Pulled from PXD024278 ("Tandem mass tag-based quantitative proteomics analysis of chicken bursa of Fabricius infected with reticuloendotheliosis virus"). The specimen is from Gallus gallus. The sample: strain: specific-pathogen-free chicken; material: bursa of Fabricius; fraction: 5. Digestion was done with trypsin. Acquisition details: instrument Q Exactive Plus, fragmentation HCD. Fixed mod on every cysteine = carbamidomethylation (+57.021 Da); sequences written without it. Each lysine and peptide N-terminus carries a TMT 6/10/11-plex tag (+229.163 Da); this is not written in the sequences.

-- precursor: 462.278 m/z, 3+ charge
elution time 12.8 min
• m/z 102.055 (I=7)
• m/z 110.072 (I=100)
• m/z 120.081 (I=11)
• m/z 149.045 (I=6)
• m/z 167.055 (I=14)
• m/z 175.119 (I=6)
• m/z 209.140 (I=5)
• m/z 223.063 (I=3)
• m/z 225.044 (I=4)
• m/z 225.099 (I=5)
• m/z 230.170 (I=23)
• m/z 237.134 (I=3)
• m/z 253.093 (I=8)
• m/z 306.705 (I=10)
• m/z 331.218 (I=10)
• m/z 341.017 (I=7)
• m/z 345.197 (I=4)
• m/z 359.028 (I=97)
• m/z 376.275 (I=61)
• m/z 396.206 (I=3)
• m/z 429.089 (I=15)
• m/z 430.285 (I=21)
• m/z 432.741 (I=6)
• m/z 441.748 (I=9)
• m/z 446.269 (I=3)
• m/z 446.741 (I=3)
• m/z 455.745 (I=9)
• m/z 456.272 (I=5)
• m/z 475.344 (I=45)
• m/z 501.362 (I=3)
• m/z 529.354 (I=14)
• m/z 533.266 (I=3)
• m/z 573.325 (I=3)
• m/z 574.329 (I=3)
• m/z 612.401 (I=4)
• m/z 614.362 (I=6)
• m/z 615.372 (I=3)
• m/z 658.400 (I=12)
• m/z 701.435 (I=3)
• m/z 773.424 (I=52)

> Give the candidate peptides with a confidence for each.
1. TVVEDHVK (0.99)

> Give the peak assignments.
y_1 = 376.275, y_2 = 475.344, y_3 = 612.401, y_3(2+) = 306.705, b_1 = 331.218, b_2 = 430.285, b_3 = 529.354, b_4 = 658.400, b_5 = 773.424, b_6(2+) = 455.745, b_6-H2O(2+) = 446.741, a_3 = 501.362, parent-H2O(3+) = 456.272, HV-CO internal = 209.140, DH-CO internal = 225.099, HV internal = 237.134, DH internal = 253.093, immonium E = 102.055, immonium H = 110.072, whole tag = 230.170

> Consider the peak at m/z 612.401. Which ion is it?
m/z 612.401 = y_3; the last 3 residues (HVK), charge 1+.

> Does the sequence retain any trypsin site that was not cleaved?
Zero missed sites.

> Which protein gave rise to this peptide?
Ig-like domain-containing protein (A0A8V0XLK0), residues 331 to 338; number of other genes with the same peptide: 1.

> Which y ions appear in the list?
y1, y2 and y3.